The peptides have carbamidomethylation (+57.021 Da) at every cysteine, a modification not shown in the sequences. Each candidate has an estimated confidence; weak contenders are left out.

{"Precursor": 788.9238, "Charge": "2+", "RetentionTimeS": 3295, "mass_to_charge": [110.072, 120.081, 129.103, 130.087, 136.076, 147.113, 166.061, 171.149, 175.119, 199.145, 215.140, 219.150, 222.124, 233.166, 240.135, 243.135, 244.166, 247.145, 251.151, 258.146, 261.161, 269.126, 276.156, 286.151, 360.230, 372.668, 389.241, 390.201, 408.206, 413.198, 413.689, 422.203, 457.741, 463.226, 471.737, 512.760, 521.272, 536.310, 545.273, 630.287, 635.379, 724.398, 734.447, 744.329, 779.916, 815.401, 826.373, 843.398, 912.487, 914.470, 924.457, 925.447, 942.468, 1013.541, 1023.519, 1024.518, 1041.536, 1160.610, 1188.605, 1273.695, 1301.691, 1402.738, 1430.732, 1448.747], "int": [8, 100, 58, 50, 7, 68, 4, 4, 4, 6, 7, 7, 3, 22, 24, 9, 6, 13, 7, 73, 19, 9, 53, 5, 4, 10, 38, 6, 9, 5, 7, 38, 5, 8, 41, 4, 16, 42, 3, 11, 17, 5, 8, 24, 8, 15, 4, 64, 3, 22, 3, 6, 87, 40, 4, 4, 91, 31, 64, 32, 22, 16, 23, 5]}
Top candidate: ERTNENVVVFLEK - 99%
Modified residues: none; Formula: C69H113N19O23; Theoretical neutral mass: 1575.8257 Da; Precursor mass error: +4.7 ppm; Share of listed intensity explained: 94%; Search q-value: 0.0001; Observed mass: 1575.833 Da
Peak identities: 120.081 (Imm-F) | 129.103 (y1-H2O) | 130.087 (y1-NH3) | 147.113 (y1) | 171.149 (VV-CO internal) | 199.145 (VV internal) | 215.140 (LE-CO internal) | 219.150 (VF-CO internal) | 233.166 (FL-CO internal) | 243.135 (LE internal) | 247.145 (VF internal) | 258.146 (y2-H2O) | 261.161 (FL internal) | 269.126 (b2-NH3) | 276.156 (y2) | 286.151 (b2) | 360.230 (VFL internal) | 372.668 (b6²⁺) | 389.241 (y3) | 390.201 (FLE internal) | 413.198 (b7-H2O²⁺) | 413.689 (b7-NH3²⁺) | 422.203 (b7²⁺) | 463.226 (b8-NH3²⁺) | 471.737 (b8²⁺) | 512.760 (b9-NH3²⁺) | 521.272 (b9²⁺) | 536.310 (y4) | 630.287 (b5) | 635.379 (y5) | 724.398 (y12²⁺) | 734.447 (y6) | 744.329 (b6) | 779.916 (precursor-H2O²⁺) | 815.401 (a7) | 826.373 (b7-NH3) | 843.398 (b7) | 914.470 (a8) | 924.457 (b8-H2O) | 925.447 (b8-NH3) | 942.468 (b8) | 1013.541 (a9) | 1023.519 (b9-H2O) | 1024.518 (b9-NH3) | 1041.536 (b9) | 1160.610 (a10) | 1188.605 (b10) | 1273.695 (y11-H2O) | 1301.691 (b11) | 1402.738 (a12) | 1430.732 (b12)

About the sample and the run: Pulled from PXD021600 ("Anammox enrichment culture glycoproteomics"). Organisms in this study: Candidatus Kuenenia stuttgartensis and Candidatus Brocadia sapporoensis. The sample: material: enrichment culture biomass. Proteolysis: trypsin. Instrument: Q Exactive, HCD.